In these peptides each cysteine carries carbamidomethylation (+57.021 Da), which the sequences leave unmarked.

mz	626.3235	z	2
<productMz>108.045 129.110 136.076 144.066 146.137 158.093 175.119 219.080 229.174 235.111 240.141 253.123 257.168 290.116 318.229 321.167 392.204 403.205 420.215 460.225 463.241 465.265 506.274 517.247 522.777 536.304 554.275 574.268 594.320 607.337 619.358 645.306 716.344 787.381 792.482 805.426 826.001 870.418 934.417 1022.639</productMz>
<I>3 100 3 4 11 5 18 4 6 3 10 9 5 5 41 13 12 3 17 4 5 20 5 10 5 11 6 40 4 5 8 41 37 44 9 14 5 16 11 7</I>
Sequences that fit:
- LVDHRGGGGGGGGR | high, 85%
- another sequence or form | very low, 15%
Elemental formula: C49H82N22O17
Precursor error: +7.7 ppm
Bonds covered: 5 of 13
Protein match: Probable ATP-dependent RNA helicase DDX17 (DDX17, Q92841)
Residues: 551-564
Cleavage: one end was not made by the enzyme
Residues the ladder does not order: L1-G6
Peak identities: 175.119 y1; 403.205 y5; 460.225 y6; 517.247 y7; 574.268 y8; 158.093 y1-NH3

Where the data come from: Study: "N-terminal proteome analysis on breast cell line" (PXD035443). Sampled organism(s): Homo sapiens. Conditions of this sample: material: cells; extract: N-terminal peptide enrichment; fraction: high-pH reversed-phase fraction 04. Digestion protease: trypsin. The measurements used Q Exactive as the mass spectrometer and HCD for fragmentation.